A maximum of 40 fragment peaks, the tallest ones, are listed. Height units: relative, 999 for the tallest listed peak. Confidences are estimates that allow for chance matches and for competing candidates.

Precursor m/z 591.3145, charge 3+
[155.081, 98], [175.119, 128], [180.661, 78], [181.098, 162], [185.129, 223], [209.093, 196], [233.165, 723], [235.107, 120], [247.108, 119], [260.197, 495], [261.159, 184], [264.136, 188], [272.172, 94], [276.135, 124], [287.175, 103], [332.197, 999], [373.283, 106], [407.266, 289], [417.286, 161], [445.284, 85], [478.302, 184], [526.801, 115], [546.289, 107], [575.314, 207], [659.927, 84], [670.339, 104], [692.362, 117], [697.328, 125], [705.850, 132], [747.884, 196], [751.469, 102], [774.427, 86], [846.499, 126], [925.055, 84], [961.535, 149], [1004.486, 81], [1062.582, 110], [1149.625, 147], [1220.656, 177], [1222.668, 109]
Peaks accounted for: {"260.197": "y2 +LK", "373.283": "y3 +L", "846.499": "y7", "961.535": "y8 +D", "1062.582": "y9 +T", "1149.625": "y10 +S", "575.314": "y10++", "1220.656": "y11 +A", "692.362": "y12++ +Y", "261.159": "b2 +LF", "747.884": "y13-NH3++", "233.165": "a2"}
Leading candidate: LFQYASTDMDKVLLK, very high
Elemental formula: C81H130N18O24S; Calculated monoisotopic mass: 1770.9226 Da; Explained intensity: 38%; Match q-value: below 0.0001; Residues whose order the peaks leave open: L1-F2, M9-V12, L14-K15

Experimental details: Material from Mus musculus was analysed. enzyme=trypsin. Run on Orbitrap Exploris 480, fragmented with HCD.